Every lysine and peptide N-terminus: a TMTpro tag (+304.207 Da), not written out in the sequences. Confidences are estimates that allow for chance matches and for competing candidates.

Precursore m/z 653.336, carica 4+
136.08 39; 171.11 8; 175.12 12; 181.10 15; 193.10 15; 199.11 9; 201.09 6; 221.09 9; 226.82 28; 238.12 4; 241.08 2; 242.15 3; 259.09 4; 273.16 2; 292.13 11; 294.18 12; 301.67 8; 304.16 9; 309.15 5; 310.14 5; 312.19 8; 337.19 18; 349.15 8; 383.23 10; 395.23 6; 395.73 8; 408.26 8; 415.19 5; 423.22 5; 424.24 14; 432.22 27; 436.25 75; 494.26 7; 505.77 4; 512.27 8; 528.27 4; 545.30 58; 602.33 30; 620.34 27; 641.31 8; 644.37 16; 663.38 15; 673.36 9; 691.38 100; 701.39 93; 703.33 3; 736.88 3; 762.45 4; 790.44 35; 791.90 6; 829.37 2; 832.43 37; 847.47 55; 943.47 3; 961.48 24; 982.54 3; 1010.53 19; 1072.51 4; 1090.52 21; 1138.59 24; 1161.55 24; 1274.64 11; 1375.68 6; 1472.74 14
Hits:
#1 MPSAVGYQPTLAEEMGVLQER (99%)
Monoisotopic mass: 2609.3154 Da | Cleavages seen: 19 of 20 | Precursor neutral mass: 2609.315 Da | Residues whose order the peaks leave open: P2-S3
Marked peaks: immonium Y at 136.08; AV internal at 171.11; y1 at 175.12; PT-18 internal at 181.10; GY-28 internal at 193.10; PT internal at 199.11; AE internal at 201.09; GY internal at 221.09; EE-18 internal at 241.08; LQ internal at 242.15; EE internal at 259.09; y4^2+ at 273.16; YQ internal at 292.13; PTL-18 internal at 294.18; y2 at 304.16; PTL internal at 312.19; GYQ internal at 349.15; PTLA internal at 383.23; a1 at 408.26; y3-17 at 415.19; y3 at 432.22; b1 at 436.25; PTLAE internal at 512.27; y4-17 at 528.27; y4 at 545.30; b3-18 at 602.33; b3 at 620.34; PTLAEE internal at 641.31; y5 at 644.37; a4 at 663.38; b4-18 at 673.36; b4 at 691.38; y6 at 701.39; y13^2+ at 736.88; a5 at 762.45; b5 at 790.44; y14-18^2+ at 791.90; y7 at 832.43; b6 at 847.47; y8-18 at 943.47; y8 at 961.48; a7 at 982.54; b7 at 1010.53; y9-18 at 1072.51; y9 at 1090.52; b8 at 1138.59; y10 at 1161.55; y11 at 1274.64; y12 at 1375.68; y13 at 1472.74

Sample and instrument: The protease used was trypsin. What were the spectra measured on? Orbitrap Fusion Lumos.